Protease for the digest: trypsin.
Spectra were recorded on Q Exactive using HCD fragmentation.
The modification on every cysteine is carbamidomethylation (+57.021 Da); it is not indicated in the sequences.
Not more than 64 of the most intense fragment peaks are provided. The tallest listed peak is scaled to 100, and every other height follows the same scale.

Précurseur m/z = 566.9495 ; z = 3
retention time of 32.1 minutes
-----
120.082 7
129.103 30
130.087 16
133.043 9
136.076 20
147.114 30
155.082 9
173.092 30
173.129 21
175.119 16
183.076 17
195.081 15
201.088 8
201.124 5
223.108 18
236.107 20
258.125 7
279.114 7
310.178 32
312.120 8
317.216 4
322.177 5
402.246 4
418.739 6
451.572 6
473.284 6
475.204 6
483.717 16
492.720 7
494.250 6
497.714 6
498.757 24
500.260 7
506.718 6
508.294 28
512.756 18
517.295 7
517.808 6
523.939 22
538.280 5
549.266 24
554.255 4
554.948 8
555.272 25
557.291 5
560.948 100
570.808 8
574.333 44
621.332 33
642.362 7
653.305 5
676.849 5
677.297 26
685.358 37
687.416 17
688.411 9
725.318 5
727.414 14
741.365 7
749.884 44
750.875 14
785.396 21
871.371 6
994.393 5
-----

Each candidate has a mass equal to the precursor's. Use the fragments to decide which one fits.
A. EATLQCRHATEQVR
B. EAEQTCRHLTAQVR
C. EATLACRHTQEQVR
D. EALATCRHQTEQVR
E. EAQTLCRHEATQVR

Option B.

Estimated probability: 99%
Ions assigned:
- 560.948: precursor-H2O^3
- 749.884: y12^2
- 574.333: y5
- 685.358: y11^2
- 621.332: y10^2
- 173.092: a2
- 523.939: y13^3
- 785.396: y13^2
- 687.416: y6
- 183.076: b2-H2O
- 175.119: y1
- 133.043: imm C(cam)
- 201.088: b2
- 312.120: b3-H2O
- 570.808: y9^2
- 500.260: y12^3
- 741.365: y12-NH3^2
- 506.718: b8^2
- 473.284: y4
- 497.714: b8-H2O^2
- 676.849: y11-NH3^2
- 554.255: b9-H2O^2
- 402.246: y3